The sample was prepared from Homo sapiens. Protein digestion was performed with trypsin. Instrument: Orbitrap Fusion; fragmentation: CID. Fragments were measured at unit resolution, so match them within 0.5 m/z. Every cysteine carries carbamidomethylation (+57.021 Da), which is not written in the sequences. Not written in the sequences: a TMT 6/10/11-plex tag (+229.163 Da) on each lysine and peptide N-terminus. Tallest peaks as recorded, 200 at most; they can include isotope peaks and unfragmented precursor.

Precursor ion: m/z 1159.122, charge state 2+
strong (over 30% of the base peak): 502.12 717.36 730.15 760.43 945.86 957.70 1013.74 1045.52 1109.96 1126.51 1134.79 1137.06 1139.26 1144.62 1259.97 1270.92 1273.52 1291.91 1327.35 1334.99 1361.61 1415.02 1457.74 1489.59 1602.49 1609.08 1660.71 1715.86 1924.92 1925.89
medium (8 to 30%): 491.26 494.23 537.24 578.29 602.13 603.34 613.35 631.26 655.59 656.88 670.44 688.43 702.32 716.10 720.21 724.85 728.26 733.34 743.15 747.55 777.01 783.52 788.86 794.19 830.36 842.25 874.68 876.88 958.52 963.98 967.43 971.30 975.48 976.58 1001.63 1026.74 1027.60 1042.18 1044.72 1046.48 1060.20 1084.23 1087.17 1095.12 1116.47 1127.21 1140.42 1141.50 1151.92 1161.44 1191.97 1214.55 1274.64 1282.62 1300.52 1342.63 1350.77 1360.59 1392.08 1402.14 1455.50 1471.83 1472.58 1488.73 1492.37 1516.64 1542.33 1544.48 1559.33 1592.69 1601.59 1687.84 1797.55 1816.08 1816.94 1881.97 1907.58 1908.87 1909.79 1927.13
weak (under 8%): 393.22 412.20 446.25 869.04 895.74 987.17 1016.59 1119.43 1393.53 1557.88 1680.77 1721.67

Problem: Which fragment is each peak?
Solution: 1273.52 (y11); 502.12 (y4); 1924.92 (y17); 957.70 (b6); 760.43 (y6); 1816.08 (b14); 1044.72 (b7); 631.26 (y5); 1488.73 (y13); 688.43 (a4); 1214.55 (b9); 1601.59 (y14); 1027.60 (b7-NH3); 1360.59 (y12); 1274.64 (y11 M+1); 1342.63 (b10 or y12-H2O); 1816.94 (b14 M+1); 958.52 (b6 M+1); 975.48 (y8); 393.22 (b1); 1016.59 (a7); 1557.88 (b12)

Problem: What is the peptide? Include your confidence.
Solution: YPLLLQSIGQNTEEPTER
How sure: 90%

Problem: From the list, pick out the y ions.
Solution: y4, y5, y6, y8, y11, y12, y13, y14 and y17.

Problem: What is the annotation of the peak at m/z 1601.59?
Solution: That's y14 at m/z 1601.59, in other words the last 14 residues (LQSIGQNTEEPTER), charge 1+.

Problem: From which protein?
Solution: Rho guanine nucleotide exchange factor 1 (ARHGEF1, Q92888), residues 568 to 585.

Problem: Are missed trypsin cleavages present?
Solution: There are none.